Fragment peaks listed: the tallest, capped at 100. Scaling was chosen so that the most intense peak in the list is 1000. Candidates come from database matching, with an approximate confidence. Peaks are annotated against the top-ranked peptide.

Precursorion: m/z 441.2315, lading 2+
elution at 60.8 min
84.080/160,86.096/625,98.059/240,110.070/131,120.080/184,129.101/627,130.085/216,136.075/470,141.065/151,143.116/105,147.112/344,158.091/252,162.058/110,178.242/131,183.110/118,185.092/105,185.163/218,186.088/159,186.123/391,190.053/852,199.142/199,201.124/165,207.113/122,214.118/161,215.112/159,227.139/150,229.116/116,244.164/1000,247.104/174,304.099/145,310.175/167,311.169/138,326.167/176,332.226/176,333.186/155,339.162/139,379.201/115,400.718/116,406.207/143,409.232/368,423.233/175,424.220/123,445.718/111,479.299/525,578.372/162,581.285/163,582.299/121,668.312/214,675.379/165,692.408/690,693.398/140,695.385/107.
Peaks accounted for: 147.112 is y1+; 332.226 is y3+; 479.299 is y4+; 578.372 is y5+; 692.408 is y6+; 190.053 is b1+; 304.099 is b2+; 129.101 is y1-H2O+; 130.085 is y1-NH3+; 675.379 is y6-NH3+; 162.058 is a1+; 409.232 is prec-CH4SO++; 84.080 is imm. K-NH3; 120.080 is imm. F
Call: [Acetyl]-M[Oxidation]NVFGKK
Estimated probability: 99%
Alternative assignments: nothing close
Chemical formula: C39H64N10O11S
Precursor error: +0.9 ppm
Share of listed intensity explained: 38%
Bonds covered: 5 of 6
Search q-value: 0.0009
Measured neutral mass: 880.448 Da
Order taken from the database: G5-K6

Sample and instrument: Experimental condition: organism: Saccharomyces cerevisiae. Digested with trypsin. Frag. method: HCD.